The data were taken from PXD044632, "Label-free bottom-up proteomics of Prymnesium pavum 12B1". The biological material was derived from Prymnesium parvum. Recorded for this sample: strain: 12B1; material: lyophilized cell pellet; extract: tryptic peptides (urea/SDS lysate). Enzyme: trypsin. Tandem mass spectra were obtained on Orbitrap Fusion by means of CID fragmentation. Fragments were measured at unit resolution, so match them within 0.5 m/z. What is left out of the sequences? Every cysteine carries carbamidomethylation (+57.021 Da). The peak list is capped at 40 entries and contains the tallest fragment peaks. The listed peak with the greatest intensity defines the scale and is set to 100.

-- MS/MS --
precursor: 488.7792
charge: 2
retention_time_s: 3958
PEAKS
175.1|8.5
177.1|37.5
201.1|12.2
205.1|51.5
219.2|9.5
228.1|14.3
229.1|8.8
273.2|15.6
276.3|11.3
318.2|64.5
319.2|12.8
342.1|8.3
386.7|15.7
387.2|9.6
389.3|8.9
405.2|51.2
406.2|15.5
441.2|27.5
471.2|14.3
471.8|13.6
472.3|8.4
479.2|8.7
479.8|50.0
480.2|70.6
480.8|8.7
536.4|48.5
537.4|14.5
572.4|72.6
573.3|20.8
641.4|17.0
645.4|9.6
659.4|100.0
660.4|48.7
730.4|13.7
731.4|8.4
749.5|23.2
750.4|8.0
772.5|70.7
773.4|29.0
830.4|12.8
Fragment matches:
* 175.1 = y(1)
* 228.1 = b(2)
* 276.3 = y(2)
* 318.2 = y(5)++
* 342.1 = b(3)
* 389.3 = y(3)
* 441.2 = b(4)
* 480.2 = parent-H2O++
* 536.4 = y(4)
* 537.4 = y(4) 13C
* 749.5 = y(6)
* 750.4 = y(6) 13C
Rank 1: LNNVFLTR - 0.99
Monoisotopic mass: 975.5502 Da
Mass error: -6.5 ppm
Backbone bonds with an ion: 6 of 7
Organism: Prymnesium parvum